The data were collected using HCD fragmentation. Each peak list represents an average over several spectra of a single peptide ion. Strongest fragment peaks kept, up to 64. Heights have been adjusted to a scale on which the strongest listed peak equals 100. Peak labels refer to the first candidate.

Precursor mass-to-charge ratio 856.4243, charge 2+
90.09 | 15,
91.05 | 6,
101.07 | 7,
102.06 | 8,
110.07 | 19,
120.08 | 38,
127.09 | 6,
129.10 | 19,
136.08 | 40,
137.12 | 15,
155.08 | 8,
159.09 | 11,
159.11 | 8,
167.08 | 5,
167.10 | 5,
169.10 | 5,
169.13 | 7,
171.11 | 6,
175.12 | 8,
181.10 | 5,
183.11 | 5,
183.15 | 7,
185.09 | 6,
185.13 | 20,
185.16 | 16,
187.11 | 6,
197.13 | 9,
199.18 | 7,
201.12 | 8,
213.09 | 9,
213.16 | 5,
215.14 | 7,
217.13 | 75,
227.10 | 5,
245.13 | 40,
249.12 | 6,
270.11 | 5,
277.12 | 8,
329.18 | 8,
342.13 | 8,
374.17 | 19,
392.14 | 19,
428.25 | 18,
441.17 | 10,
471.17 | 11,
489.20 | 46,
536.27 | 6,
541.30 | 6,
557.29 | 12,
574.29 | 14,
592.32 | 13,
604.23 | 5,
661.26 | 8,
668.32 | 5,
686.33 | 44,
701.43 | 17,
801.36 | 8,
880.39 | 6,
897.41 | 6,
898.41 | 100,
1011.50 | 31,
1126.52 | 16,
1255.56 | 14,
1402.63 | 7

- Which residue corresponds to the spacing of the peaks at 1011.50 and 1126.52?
  Observed 115.02, residue mass 115.03, matched to aspartate (D).

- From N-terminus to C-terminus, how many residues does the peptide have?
  It contains 15 residues.

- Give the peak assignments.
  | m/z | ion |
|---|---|
| 185.13 | y1 +R(+10) |
| 329.18 | y3 +GS |
| 428.25 | y4 +V |
| 557.29 | y5 +E |
| 686.33 | y6 +E |
| 801.36 | y7 +D |
| 898.41 | y8 +P |
| 1011.50 | y9 +L |
| 1126.52 | y10 +D |
| 1255.56 | y11 +E |
| 1402.63 | y12 +F |
| 213.16 | b2 +LV |
| 668.32 | y6-H2O |
| 880.39 | y8-H2O |
| 185.16 | a2 |
| 342.13 | PDE internal |
| 374.17 | PFE internal |
| 392.14 | FED internal |
| 471.17 | PDEE internal |
| 489.20 | PFED internal |
| 102.06 | imm E |
| 120.08 | imm F |

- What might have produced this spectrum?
  LVPFEDLPDEEVGSR(+10), probability 0.99

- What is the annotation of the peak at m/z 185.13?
  Peak at m/z 185.13, assigned y1: the last residue (R), charge 1+.